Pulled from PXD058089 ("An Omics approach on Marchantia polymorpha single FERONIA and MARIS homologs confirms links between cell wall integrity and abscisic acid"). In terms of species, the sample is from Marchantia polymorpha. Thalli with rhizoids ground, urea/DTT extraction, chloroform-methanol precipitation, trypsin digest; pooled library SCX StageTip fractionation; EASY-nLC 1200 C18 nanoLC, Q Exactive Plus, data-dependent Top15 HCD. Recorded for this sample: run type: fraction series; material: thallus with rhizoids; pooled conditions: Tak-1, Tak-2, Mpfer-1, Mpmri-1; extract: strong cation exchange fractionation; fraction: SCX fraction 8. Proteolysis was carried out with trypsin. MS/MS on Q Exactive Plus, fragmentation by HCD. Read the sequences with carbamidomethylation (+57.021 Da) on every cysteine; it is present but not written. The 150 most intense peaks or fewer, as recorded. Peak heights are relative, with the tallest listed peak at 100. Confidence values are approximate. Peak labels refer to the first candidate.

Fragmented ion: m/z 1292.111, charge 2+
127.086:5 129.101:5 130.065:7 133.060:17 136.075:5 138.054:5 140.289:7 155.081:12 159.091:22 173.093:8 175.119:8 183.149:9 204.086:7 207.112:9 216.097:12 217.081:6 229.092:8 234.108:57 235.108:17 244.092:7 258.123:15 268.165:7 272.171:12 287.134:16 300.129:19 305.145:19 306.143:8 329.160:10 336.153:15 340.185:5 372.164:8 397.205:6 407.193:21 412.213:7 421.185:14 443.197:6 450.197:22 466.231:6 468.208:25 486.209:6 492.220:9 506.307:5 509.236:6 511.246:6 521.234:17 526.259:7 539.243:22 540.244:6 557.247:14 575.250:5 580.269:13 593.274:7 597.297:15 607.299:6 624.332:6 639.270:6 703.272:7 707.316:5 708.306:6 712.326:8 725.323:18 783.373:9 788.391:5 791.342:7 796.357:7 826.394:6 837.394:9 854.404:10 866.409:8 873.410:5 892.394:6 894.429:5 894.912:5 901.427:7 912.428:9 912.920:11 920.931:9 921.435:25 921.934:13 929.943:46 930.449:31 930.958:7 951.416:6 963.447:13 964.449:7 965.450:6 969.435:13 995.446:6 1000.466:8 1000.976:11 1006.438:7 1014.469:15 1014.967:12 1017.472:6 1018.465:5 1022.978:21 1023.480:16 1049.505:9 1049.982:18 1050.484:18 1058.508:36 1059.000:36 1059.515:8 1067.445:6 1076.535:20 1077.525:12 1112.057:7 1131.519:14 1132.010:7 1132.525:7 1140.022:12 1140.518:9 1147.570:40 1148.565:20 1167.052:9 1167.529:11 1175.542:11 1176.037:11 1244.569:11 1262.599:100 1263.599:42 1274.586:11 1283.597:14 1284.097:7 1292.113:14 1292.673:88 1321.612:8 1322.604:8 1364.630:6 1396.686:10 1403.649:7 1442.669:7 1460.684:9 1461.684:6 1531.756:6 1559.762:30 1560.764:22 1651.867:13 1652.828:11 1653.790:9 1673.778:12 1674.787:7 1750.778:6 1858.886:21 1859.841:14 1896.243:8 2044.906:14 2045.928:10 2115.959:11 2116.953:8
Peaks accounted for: 1262.599 -> b12, 234.108 -> y2, 929.943 -> b18^2+, 1263.599 -> b12 isotope, 1147.570 -> b11, 1058.508 -> b20^2+, 930.449 -> b18^2+ isotope, 1559.762 -> b15, 468.208 -> y4, 921.435 -> b18-NH3^2+, 1560.764 -> b15 isotope, 450.197 -> y4-H2O, 539.243 -> y5, 159.091 -> imm(W), 1022.978 -> b19^2+, 407.193 -> int AYAT, 1858.886 -> b18, 1148.565 -> b11 isotope, 1076.535 -> b10, 300.129 -> int NNA, 305.145 -> y3, 725.323 -> y6, 1050.484 -> b20-NH3^2+ isotope, 1049.982 -> b20-NH3^2+, 133.060 -> y1, 521.234 -> y5-H2O, 235.108 -> int AY, 287.134 -> y3-H2O, 1023.480 -> b19^2+ isotope, 258.123 -> int AW, 1014.469 -> b19-NH3^2+, 597.297 -> int PTVNNA, 336.153 -> int YAT, 421.185 -> int WAY, 1283.597 -> precursor-NH3^2+, 1292.113 -> precursor^2+, 1131.519 -> b21-NH3^2+, 921.934 -> b18-NH3^2+ isotope, 963.447 -> b9, 155.081 -> b2, 1140.022 -> b21^2+, 216.097 -> y2-H2O, 1014.967 -> b19-NH3^2+ isotope, 1176.037 -> b22^2+ isotope, 1175.542 -> b22^2+, 1244.569 -> b12-H2O, 329.160 -> int AWA, 1140.518 -> b21^2+ isotope, 1167.052 -> b22-NH3^2+, 492.220 -> int AWAY, 837.394 -> b16^2+, 920.931 -> b18-H2O^2+, 1460.684 -> b14, 1049.505 -> b20-H2O^2+, 207.112 -> int AY-CO, 306.143 -> int AYA, 229.092 -> int NN, 1321.612 -> y12, 372.164 -> int NAW, 173.093 -> int AT, 1322.604 -> y12 isotope, 1442.669 -> b14-H2O, 268.165 -> b3, 244.092 -> int EN, 1284.097 -> precursor-NH3^2+ isotope, 964.449 -> b9 isotope, 1006.438 -> y9-H2O, 796.357 -> y7, 526.259 -> int PTVNN, 930.958 -> b18^2+ 2nd isotope, 1461.684 -> b14 isotope, 607.299 -> b6-NH3, 217.081 -> y2-NH3, 540.244 -> y5 isotope, 826.394 -> b8, 892.394 -> y8-H2O, 397.205 -> b4, 965.450 -> b9 2nd isotope, 511.246 -> b5, 486.209 -> int NNAW, 708.306 -> y6-NH3, 624.332 -> b6, 894.429 -> b17^2+, 340.185 -> int PIE, 707.316 -> y6-H2O, 127.086 -> a2, 136.075 -> imm(Y)
Call: GPIENLSDHLADPTVNNAWAYATN - secure
PTMs: none
Formula: C113H167N31O39
Calculated mass: 2582.2037 Da
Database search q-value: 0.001
Observed mass: 2582.207 Da
Stretches of unproven order: G1-P2, S7-D8, P13-T14